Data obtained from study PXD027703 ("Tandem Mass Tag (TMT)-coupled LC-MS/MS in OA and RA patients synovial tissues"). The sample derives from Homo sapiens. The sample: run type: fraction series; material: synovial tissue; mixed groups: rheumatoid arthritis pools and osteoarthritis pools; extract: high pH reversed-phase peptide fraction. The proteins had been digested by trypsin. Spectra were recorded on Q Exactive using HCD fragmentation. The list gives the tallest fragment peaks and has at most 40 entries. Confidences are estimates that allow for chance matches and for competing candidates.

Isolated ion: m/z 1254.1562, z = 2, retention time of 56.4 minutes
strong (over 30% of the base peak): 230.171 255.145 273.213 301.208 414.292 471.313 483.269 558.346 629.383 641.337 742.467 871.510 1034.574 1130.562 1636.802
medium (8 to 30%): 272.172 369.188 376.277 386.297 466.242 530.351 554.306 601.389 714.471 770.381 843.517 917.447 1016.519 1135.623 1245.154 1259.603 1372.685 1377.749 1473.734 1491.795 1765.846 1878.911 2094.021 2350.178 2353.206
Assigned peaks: y2 +PR = 272.17, y4 +PN = 483.27, y5 +A = 554.31, y6 +S = 641.34, y7 +E = 770.38, y8 +F = 917.45, y9 +V = 1016.52, y10 +N = 1130.56, y11 +E = 1259.60, y12 +I = 1372.69, y13 +T = 1473.73, y14 +Y = 1636.80, y15 +E = 1765.85, y16 +I = 1878.91, y19 +GSA = 2094.02, b1 +[TMT6plex]-A = 301.21, b2 +L = 414.29, b3 +G = 471.31, b4 +S = 558.35, b5 +A = 629.38, b6 +I = 742.47, b7 +E = 871.51, b8 +Y = 1034.57, b9 +T = 1135.62, b11 +IE = 1377.75, b12 +N = 1491.80, y2-NH3 = 255.15, y3-NH3 = 369.19, y4-NH3 = 466.24, a1 = 273.21, a2 = 386.30, a4 = 530.35, a5 = 601.39, a6 = 714.47, a7 = 843.52, precursor-H2O++ = 1245.15, cleaved tag = 230.17
Shortlist:
#1 [TMT6plex]-ALGSAIEYTIENVFESAPNPR (almost certain, 99%)
Precursor mass error: +2.9 ppm; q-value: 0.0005; Protein: Collagen alpha-3(VI) chain (COL6A3, P12111); Location: 2714-2734; Neutral mass: 2506.298 Da